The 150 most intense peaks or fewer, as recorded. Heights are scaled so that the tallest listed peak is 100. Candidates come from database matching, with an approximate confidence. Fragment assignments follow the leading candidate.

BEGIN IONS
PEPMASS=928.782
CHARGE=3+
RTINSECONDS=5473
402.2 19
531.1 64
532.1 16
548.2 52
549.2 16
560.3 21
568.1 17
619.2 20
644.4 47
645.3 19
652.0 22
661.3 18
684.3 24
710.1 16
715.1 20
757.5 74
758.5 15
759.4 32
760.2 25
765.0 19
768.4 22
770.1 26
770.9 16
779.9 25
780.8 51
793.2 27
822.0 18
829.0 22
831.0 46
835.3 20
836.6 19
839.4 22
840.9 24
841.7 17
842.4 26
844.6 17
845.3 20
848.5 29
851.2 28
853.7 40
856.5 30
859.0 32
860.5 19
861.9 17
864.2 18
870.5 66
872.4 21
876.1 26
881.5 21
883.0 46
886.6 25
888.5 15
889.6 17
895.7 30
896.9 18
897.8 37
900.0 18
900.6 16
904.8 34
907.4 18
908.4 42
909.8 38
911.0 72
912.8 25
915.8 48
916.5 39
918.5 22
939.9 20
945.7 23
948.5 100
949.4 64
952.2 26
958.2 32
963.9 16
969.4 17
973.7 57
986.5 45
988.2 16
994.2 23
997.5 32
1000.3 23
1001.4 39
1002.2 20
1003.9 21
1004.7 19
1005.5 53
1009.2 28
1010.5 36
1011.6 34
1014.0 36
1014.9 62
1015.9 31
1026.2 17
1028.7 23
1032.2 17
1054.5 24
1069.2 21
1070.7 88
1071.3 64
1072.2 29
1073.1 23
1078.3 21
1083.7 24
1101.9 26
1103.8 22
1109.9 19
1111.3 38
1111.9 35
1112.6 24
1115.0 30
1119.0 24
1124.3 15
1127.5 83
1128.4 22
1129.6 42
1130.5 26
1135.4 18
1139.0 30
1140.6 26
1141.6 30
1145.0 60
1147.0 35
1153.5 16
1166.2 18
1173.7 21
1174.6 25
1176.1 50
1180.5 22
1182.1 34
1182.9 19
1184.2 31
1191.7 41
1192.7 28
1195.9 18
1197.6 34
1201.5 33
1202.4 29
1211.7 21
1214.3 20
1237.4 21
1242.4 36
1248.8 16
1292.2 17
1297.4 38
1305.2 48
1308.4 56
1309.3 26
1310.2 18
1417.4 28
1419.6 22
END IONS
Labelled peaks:
y3	402.2
y4	531.1
y5	644.4
y6	757.5
y7	870.5
y9	1070.7
y13²⁺	684.3
y16²⁺	856.5
b9	1001.4
b16²⁺	829.0
b23²⁺	1191.7
b24²⁺	1248.8
b25²⁺	1305.2
b20²⁺ or y19²⁺	1014.0
y10 or b22²⁺	1127.5
y4 M+1	532.1
y5 M+1	645.3
y6 M+1	758.5
b9 M+1	1002.2
Sequence: DC[Carbamidomethyl]VGPEVEN[Deamidated]AC[Carbamidomethyl]ANPAAGTVILLENLR at M+1
How sure: 0.65
Lower-ranked matches: DC[Carbamidomethyl]VGPEVENAC[Carbamidomethyl]AN[Deamidated]PAAGTVILLENLR at M+1 0.20
Precursor neutral mass: 2783.324 Da (M+1 peak)

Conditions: Proteolytic enzyme: trypsin. Fragmented using CID. The fragment scans are low resolution (about ±0.5 m/z).